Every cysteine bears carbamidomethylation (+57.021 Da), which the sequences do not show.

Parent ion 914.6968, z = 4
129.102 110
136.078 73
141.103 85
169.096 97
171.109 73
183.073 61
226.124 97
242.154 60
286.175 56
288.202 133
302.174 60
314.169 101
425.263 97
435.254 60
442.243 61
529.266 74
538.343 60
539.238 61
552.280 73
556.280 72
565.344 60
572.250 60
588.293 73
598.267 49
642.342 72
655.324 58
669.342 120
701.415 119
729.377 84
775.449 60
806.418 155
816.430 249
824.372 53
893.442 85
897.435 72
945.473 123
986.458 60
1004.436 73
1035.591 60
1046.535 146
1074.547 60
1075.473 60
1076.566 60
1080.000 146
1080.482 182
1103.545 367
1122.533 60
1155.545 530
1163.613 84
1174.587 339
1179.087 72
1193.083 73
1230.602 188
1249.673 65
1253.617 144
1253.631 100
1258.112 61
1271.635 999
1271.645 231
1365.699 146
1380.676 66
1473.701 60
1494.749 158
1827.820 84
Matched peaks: y(2) at 288.202, y(3) at 425.263, y(4) at 538.343, y(5) at 701.415, y(6) at 816.430, y(7) at 945.473, y(8) at 1046.535, y(9) at 1103.545, y(9) 2+ at 552.280, y(10) at 1174.587, y(11) at 1271.635, b(3) at 314.169, b(5) at 556.280, b(7) at 806.418, b(8) at 893.442, b(10) at 1155.545, b(20) 2+ at 1080.000, b(22) 2+ at 1193.083, y(11)-H2O at 1253.631, b(2)-H2O at 183.073, b(5)-NH3 at 539.238, a(3) at 286.175, PA-CO internal at 141.103, PA internal at 169.096, imm. Y at 136.078
ID: [+42.0106]-SAIQNLHSFDPFADASKGDDLLPAGTEDYIHIR (prob. 99%)
Molecular formula: C162H243N43O54
Precursor error: -0.3 ppm
Share of listed intensity explained: 57%
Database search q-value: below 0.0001
Observed mass: 3654.758 Da
Order not shown by the fragments: S1-I3, Q4-N5, L6-H7, F9-D10, P11-D20, I32-R33

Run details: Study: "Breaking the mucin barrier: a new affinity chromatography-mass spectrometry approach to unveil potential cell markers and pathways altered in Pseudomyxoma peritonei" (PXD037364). Organisms in this study: Homo sapiens and Trypanosoma cruzi cruzi. Proteins were cut into peptides with trypsin. Measurements were performed with TripleTOF 6600 as the instrument.